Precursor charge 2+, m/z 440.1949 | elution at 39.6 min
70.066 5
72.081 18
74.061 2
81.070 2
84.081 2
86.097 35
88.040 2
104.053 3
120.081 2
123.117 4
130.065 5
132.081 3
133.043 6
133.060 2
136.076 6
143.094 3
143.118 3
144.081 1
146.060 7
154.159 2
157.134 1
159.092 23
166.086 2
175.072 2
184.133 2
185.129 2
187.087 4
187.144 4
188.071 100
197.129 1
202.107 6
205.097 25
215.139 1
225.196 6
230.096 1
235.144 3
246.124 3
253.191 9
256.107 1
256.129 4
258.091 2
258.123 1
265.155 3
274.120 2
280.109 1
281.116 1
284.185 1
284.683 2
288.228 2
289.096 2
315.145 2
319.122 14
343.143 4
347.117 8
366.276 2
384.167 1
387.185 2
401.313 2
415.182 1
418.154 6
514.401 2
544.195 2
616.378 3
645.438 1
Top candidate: unknown
Measured neutral mass: 878.375 Da

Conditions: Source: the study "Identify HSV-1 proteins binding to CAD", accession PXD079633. Taxonomy: Homo sapiens. Conditions of this sample: strain: HEK293T; material: cell lysate; genotype: overexpression of Flag-tagged CAD; treatment: HSV-1 infection. The peptides result from digestion with trypsin. The instrument in this experiment was Q Exactive; ions were fragmented by HCD.